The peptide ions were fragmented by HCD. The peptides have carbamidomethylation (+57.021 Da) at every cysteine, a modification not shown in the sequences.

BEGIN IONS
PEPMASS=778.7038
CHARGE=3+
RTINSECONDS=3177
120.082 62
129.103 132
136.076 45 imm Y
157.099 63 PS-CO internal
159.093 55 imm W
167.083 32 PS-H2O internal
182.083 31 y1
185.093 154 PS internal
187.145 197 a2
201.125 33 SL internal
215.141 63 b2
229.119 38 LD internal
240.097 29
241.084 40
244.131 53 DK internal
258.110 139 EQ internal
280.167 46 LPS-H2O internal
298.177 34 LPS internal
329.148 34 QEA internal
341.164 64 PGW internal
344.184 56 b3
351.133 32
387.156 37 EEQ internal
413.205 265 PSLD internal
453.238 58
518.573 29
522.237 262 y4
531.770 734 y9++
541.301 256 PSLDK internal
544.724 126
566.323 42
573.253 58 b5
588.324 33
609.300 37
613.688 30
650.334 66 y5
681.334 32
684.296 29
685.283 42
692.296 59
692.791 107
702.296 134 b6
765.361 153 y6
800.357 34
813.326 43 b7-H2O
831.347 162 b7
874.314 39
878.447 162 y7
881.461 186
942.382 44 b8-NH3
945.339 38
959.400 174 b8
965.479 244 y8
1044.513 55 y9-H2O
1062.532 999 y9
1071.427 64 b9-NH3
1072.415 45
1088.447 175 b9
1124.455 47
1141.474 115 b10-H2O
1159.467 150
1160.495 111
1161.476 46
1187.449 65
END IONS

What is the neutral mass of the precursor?
Evaluating 3 × (m/z − 1.00728) gives 2333.090 Da.

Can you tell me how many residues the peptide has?
It has 20 residues.

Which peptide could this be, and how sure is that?
TLENDEEQEALPSLDKPGWY
Estimated probability: 0.99

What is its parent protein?
5'-nucleotidase domain-containing protein 1 (NT5DC1, Q5TFE4), residues 266 to 285.

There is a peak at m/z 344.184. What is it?
The ion b3 accounts for m/z 344.184: the first 3 residues (TLE), charge 1+.

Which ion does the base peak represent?
What appears at m/z 1062.532 is y9, namely the last 9 residues (PSLDKPGWY), charge 1+.